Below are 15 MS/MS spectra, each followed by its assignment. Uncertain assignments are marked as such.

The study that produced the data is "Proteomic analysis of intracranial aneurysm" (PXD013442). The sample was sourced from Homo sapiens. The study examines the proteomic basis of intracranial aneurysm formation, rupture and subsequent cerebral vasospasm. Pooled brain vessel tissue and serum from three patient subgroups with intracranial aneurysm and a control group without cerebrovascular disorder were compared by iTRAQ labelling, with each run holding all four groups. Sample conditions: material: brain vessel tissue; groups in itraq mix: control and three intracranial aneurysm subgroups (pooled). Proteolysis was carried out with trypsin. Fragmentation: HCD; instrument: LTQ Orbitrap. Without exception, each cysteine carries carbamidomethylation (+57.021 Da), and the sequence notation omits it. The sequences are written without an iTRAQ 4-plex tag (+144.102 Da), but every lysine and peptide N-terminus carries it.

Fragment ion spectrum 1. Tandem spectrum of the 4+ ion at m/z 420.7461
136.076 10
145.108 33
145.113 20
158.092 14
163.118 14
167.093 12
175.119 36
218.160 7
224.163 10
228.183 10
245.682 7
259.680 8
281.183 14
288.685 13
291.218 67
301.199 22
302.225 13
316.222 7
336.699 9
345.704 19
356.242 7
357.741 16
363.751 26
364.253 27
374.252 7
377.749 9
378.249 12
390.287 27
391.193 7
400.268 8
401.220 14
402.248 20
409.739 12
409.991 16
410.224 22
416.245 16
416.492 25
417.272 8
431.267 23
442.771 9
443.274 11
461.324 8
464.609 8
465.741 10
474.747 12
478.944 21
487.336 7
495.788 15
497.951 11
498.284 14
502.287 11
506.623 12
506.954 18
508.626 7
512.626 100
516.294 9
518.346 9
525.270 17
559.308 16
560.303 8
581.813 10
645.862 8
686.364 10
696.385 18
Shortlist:
1) TKLTEEEKNR: 0.99
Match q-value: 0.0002
From protein: Alpha-S2-casein (CSN1S2, P02663)
Measured neutral mass: 1678.955 Da
Fragment matches: y(1) at 175.119; y(3) 2+ at 281.183; y(4) 2+ at 345.704; y(5) 2+ at 410.224; y(6) 2+ at 474.747; y(7) 2+ at 525.270; y(8) 2+ at 581.813; y(9) 3+ at 478.944; b(2) 2+ at 259.680; b(3) 2+ at 316.222; b(5) 2+ at 431.267; b(6) 2+ at 495.788; b(8) 3+ at 464.609; y(1)-NH3 at 158.092; y(4)-H2O 2+ at 336.699; y(5)-H2O 2+ at 401.220; y(6)-H2O 2+ at 465.741; b(4)-H2O 2+ at 357.741; a(1) at 218.160; precursor-H2O 4+ at 416.245; precursor-NH3 4+ at 416.492; internal KLT at 487.336; tag ion at 145.108

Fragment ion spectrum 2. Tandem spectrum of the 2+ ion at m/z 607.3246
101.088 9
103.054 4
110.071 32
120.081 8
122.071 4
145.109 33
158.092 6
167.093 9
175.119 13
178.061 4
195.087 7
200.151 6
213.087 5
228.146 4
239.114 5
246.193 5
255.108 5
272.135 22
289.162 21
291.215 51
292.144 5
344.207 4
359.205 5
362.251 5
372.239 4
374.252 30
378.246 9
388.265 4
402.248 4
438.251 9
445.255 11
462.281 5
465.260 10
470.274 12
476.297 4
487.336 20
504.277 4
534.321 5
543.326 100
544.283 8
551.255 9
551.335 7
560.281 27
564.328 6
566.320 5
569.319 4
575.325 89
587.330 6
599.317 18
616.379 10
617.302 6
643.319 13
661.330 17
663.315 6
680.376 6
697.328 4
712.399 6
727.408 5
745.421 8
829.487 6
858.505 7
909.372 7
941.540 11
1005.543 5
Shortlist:
1) M[Oxidation]LEEIM[Oxidation]K: 0.90
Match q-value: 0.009
From protein: Fibrinogen gamma chain (FGG, P02679)
Measured neutral mass: 1212.635 Da
Fragment matches: y(1) at 291.215; y(2) at 438.251; y(3) at 551.335; y(4) at 680.376; b(1) at 292.144; b(4) at 663.315; y(2)-CH4SO at 374.252; y(3)-CH4SO at 487.336; y(4)-CH4SO at 616.379; y(5)-CH4SO at 745.421; y(6)-CH4SO at 858.505; b(3)-CH4SO at 470.274; b(4)-CH4SO at 599.317; b(5)-CH4SO at 712.399; precursor-CH4SO 2+ at 575.325; tag ion at 145.109

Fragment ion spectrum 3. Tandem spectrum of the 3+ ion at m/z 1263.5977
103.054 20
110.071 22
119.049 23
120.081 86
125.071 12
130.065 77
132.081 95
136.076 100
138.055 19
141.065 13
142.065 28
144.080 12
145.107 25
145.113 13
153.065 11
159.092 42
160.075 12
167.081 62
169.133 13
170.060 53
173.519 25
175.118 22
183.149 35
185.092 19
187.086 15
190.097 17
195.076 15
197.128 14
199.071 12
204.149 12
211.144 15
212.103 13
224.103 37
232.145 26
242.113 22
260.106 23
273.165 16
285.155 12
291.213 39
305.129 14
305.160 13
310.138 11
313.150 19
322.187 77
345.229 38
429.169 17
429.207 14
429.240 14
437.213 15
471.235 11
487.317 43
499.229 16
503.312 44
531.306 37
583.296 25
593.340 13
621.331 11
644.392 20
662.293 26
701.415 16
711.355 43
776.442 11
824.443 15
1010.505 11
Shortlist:
1) SLWIGYSFLMHTAAGDEGGGQSLVSPGSCLEDFR: 0.60
Measured neutral mass: 3787.771 Da
Fragment matches: y(1) at 175.118; y(2) at 322.187; y(3) at 437.213; b(1) at 232.145; b(2) at 345.229; b(3) at 531.306; b(4) at 644.392; b(5) at 701.415; y(2)-NH3 at 305.160; a(1) at 204.149; a(3) at 503.312; internal SPG-H2O at 224.103; internal SPG at 242.113; imm H at 110.071; imm F at 120.081; imm Y at 136.076; imm W at 159.092

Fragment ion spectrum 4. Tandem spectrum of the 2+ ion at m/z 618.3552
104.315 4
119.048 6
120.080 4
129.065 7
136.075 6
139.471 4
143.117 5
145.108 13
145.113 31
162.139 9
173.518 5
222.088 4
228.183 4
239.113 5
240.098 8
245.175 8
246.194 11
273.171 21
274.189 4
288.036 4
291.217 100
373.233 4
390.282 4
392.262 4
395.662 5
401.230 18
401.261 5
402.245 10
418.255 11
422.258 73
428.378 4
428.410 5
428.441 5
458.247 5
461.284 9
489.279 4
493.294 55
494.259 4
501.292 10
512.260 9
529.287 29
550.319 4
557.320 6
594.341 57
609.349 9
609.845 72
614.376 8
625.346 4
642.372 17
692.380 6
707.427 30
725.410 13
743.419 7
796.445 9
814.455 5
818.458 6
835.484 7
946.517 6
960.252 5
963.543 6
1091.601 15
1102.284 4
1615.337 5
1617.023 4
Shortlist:
1) QQQLTAMK: 0.99
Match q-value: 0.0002
Measured neutral mass: 1234.696 Da
Fragment matches: y(1) at 291.217; y(2) at 422.258; y(3) at 493.294; y(4) at 594.341; y(5) at 707.427; y(6) at 835.484; y(7) at 963.543; b(1) at 273.171; b(2) at 401.230; b(3) at 529.287; b(4) at 642.372; b(5) at 743.419; b(6) at 814.455; y(1)-NH3 at 274.189; y(6)-NH3 at 818.458; y(7)-NH3 at 946.517; b(3)-NH3 at 512.260; b(4)-NH3 at 625.346; b(5)-H2O at 725.410; b(6)-H2O at 796.445; a(1) at 245.175; a(2) at 373.233; a(3) at 501.292; a(4) at 614.376; precursor-H2O 2+ at 609.349; precursor-NH3 2+ at 609.845

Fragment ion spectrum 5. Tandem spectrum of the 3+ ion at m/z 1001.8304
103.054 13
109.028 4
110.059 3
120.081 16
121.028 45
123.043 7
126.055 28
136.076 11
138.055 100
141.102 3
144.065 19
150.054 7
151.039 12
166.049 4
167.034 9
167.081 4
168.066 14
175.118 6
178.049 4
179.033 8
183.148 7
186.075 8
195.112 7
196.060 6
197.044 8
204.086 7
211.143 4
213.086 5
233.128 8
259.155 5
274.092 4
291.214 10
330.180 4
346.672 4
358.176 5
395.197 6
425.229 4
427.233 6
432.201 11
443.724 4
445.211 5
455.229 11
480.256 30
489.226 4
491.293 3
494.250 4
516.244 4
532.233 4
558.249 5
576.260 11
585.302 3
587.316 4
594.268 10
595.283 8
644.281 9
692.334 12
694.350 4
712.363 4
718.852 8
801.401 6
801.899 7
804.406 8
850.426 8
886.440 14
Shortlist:
1) NM[Oxidation]TSPIADFPAPPPYSAVTPPPDAFSR: 0.90
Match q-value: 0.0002
From protein: Synaptopodin-2 (SYNPO2, Q9UMS6)
Measured neutral mass: 3002.469 Da
Fragment matches: y(1) at 175.118; y(4) at 480.256; y(5) at 595.283; y(6) at 692.334; y(6) 2+ at 346.672; y(7) 2+ at 395.197; y(8) at 886.440; y(8) 2+ at 443.724; y(9) 2+ at 494.250; y(15) 2+ at 801.401; b(1) at 259.155; b(4) at 594.268; b(6) at 804.406; b(3)-H2O at 489.226; b(4)-H2O at 576.260; internal PPY at 358.176; internal PPYS at 445.211; internal PPPY at 455.229; internal PPYSA at 516.244; imm F at 120.081; imm Y at 136.076; y(15) 2+ 13C at 801.899

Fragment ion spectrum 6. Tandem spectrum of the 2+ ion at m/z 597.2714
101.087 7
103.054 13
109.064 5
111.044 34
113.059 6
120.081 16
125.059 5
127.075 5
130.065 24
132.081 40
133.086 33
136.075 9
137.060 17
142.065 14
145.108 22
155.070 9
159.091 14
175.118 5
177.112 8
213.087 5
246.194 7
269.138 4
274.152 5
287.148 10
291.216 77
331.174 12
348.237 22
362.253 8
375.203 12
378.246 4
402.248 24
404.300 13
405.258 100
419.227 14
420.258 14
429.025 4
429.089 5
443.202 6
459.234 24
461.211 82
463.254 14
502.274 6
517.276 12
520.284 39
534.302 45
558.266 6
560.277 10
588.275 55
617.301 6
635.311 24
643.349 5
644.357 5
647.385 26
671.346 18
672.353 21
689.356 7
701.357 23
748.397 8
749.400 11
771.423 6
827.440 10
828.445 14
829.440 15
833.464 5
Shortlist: unassigned
Measured neutral mass: 1192.528 Da

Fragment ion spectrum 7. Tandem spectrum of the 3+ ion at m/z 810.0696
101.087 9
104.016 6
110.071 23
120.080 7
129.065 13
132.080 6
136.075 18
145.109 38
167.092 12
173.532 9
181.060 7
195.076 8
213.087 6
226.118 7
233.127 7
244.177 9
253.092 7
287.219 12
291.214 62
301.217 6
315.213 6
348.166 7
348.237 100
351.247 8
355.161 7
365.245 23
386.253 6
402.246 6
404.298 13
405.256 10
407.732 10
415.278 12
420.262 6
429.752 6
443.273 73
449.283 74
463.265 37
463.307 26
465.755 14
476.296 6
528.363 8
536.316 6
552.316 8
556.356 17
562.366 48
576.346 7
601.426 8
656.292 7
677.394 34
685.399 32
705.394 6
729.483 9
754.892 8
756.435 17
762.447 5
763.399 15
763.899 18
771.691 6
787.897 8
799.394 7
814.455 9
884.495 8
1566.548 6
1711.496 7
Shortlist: no confident match
Measured neutral mass: 2427.187 Da

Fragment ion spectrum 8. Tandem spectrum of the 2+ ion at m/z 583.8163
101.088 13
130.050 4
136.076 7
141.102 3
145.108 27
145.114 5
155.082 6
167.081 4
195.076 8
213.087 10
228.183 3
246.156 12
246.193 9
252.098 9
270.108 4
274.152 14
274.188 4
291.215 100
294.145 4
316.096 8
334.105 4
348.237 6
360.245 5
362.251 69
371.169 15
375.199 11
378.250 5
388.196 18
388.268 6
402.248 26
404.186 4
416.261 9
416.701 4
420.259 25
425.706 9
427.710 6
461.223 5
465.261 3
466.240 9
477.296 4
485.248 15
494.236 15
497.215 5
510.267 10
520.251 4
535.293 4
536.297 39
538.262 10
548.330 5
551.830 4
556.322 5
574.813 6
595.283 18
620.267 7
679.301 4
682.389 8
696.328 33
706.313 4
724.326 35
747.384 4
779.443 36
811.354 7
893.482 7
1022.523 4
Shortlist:
1) ENPVYEK: 0.70
Measured neutral mass: 1165.618 Da
Fragment matches: y(1) at 291.215; y(2) at 420.259; y(4) at 682.389; y(5) at 779.443; y(6) at 893.482; b(1) at 274.152; b(2) at 388.196; b(3) at 485.248; b(5) at 747.384; y(1)-NH3 at 274.188; y(2)-H2O at 402.248; b(2)-NH3 at 371.169; a(1) at 246.156; precursor-H2O 2+ at 574.813; imm Y at 136.076; tag ion at 145.108

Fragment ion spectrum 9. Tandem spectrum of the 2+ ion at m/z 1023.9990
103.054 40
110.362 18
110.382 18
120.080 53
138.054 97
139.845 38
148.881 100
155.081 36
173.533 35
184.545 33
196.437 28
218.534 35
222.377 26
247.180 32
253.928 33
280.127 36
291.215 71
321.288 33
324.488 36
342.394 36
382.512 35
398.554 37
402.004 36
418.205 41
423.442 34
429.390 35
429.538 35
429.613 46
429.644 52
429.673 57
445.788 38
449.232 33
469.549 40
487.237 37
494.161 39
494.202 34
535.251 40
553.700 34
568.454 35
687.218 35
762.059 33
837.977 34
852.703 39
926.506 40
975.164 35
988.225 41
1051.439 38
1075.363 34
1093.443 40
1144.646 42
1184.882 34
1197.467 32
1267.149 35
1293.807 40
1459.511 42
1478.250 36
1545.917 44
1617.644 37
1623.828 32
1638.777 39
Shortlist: unidentified
Measured neutral mass: 2045.983 Da

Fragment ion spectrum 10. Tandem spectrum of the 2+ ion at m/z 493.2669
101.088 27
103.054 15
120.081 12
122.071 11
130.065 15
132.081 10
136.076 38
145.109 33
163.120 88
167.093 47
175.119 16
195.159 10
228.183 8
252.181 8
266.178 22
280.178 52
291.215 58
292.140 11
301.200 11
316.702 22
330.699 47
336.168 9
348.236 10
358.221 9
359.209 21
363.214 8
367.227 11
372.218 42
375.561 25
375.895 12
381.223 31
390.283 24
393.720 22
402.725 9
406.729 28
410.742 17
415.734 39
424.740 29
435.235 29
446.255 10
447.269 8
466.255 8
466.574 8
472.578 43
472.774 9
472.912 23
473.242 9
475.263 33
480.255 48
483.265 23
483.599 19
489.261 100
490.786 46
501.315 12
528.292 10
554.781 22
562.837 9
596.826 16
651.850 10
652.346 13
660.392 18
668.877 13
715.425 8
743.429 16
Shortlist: no peptide assigned
Measured neutral mass: 984.519 Da

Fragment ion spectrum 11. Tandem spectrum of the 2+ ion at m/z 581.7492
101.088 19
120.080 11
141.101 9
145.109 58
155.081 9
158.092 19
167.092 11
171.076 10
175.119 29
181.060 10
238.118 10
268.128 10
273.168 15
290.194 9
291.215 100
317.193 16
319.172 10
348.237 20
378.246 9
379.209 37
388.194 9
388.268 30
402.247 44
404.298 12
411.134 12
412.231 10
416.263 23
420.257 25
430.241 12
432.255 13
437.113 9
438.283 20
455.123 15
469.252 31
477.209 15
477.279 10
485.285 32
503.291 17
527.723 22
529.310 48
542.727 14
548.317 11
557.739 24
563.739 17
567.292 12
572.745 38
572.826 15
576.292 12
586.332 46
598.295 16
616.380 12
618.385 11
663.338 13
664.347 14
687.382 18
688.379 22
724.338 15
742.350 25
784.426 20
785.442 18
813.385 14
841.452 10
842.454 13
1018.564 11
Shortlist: no peptide assigned
Measured neutral mass: 1161.484 Da

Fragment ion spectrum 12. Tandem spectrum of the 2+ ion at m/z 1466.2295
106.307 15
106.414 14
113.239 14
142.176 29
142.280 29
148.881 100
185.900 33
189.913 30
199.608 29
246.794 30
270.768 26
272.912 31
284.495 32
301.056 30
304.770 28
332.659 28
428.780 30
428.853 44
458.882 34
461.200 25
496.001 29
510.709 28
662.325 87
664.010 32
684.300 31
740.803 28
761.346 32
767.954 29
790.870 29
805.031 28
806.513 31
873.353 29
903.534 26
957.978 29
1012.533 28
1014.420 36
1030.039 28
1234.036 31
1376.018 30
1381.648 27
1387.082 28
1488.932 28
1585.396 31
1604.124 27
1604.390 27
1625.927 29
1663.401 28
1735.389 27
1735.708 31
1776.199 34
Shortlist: unassigned
Measured neutral mass: 2930.444 Da

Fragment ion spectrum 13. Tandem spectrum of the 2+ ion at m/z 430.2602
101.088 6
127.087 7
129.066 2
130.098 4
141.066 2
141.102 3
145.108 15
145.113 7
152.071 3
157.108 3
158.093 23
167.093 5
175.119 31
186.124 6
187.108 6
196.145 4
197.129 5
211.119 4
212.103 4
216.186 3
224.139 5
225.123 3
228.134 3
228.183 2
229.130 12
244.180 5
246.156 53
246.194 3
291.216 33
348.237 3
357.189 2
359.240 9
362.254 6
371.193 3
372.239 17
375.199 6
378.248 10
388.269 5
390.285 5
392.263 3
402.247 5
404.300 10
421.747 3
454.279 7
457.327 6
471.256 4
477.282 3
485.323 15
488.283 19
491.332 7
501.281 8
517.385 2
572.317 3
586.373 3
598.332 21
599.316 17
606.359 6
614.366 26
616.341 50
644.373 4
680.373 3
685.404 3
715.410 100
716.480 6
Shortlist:
1) LGDALAR: 0.20
2) AVADAIR: 0.15
3) AGVLAER: 0.05
The evidence is split between these peptides.
Measured neutral mass: 858.506 Da
Fragment matches under the best match: y(1) at 175.119; y(2) at 246.156; y(3) at 359.240; b(4) at 501.281; b(5) at 614.366; b(6) at 685.404; y(1)-H2O at 157.108; y(1)-NH3 at 158.093; y(2)-NH3 at 229.130; a(3) at 402.247; a(5) at 586.373; precursor-NH3 2+ at 421.747; internal DALA at 371.193; tag ion at 145.108

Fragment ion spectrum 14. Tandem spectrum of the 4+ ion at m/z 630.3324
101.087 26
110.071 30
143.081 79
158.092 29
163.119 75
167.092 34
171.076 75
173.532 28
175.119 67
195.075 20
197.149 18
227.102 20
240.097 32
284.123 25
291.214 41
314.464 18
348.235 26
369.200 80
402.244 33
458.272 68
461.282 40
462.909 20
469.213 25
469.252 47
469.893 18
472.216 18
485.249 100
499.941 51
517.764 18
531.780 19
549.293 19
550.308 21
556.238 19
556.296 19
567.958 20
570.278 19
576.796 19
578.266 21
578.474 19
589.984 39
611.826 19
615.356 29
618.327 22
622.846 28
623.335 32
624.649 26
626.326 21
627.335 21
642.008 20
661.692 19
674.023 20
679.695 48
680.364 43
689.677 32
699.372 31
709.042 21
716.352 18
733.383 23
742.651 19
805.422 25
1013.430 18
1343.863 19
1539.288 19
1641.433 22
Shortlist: none found
Measured neutral mass: 2517.300 Da

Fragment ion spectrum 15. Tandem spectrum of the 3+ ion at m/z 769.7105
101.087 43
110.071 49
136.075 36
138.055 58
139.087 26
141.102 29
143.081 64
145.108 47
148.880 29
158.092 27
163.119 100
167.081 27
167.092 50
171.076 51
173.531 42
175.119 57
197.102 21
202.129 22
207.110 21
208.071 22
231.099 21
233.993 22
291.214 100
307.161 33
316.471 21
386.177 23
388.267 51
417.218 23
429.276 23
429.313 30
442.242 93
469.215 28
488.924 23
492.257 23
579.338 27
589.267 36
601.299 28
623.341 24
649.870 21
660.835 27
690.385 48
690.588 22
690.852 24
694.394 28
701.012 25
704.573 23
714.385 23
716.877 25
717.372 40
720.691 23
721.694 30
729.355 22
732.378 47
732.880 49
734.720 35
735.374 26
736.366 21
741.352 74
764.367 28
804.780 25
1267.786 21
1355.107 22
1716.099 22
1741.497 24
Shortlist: no peptide assigned
Measured neutral mass: 2306.110 Da